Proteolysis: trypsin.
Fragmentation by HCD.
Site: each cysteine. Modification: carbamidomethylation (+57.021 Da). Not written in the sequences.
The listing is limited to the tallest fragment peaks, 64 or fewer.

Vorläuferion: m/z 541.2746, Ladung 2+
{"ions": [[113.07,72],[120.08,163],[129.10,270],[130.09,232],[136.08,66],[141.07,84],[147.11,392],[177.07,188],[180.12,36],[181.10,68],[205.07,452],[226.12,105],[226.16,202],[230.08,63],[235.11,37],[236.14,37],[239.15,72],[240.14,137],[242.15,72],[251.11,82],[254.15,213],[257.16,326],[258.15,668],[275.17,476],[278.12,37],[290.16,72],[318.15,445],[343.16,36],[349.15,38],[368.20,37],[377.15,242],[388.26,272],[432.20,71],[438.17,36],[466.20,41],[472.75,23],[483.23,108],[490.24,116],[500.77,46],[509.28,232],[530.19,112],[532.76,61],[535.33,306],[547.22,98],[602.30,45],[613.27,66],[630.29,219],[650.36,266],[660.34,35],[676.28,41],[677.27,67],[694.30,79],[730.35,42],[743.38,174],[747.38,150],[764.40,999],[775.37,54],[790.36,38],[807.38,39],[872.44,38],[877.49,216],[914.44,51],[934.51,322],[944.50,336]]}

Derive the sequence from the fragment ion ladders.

The precursor ion (m/z 541.2746, charge 2+) has a neutral mass of 1080.535 Da.

y series, C-terminal residue first, counted from water plus a proton (19.018):
y1 147.11: +128.09 = K
y2 275.17: +128.06 = Q
y3 388.26: +113.09 = L/I
y4 535.33: +147.07 = F
y5 650.36: +115.03 = D
y6 764.40: +114.04 = N
y7 877.49: +113.09 = L/I
y8 934.51: +57.02 = G
Gap from the last y ion to MH+: 147.03 = M(+15.99)

b series | from N-terminus | start H+ (1.007):
b2 205.07: +204.06 = perhaps G + M(+15.99) (order unknown)
b3 318.15: +113.08 = L/I
b4 432.20: +114.05 = N
b5 547.22: +115.02 = D
b6 694.30: +147.08 = F
b7 807.38: +113.08 = L/I
From the last b ion to the whole peptide (MH+ - H2O): 256.15 = perhaps K + Q (order unknown)

Spectrum assigned to M[+15.9949]GLNDFIQK (calc. 1080.527 Da). Telling L from I takes more than these masses.

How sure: 99%
Peak labels: 120.08 imm F, 129.10 y1-H2O+, 130.09 y1-NH3+, 141.07 b2-CH4SO+, 147.11 y1+, 177.07 a2+, 205.07 b2+, 230.08 int(ND), 242.15 int(IQ), 254.15 b3-CH4SO+, 257.16 y2-H2O+, 258.15 y2-NH3+, 275.17 y2+, 290.16 a3+, 318.15 b3+, 343.16 int(LND), 368.20 b4-CH4SO+, 377.15 int(NDF), 388.26 y3+, 432.20 b4+, 483.23 b5-CH4SO+, 490.24 int(LNDF), 509.28 p-CH4SO++, 530.19 b5-NH3+, 532.76 p-NH3++, 535.33 y4+, 547.22 b5+, 630.29 b6-CH4SO+, 650.36 y5+, 676.28 b6-H2O+, 677.27 b6-NH3+, 694.30 b6+, 743.38 b7-CH4SO+, 747.38 y6-NH3+, 764.40 y6+, 790.36 b7-NH3+, 807.38 b7+, 877.49 y7+, 934.51 y8+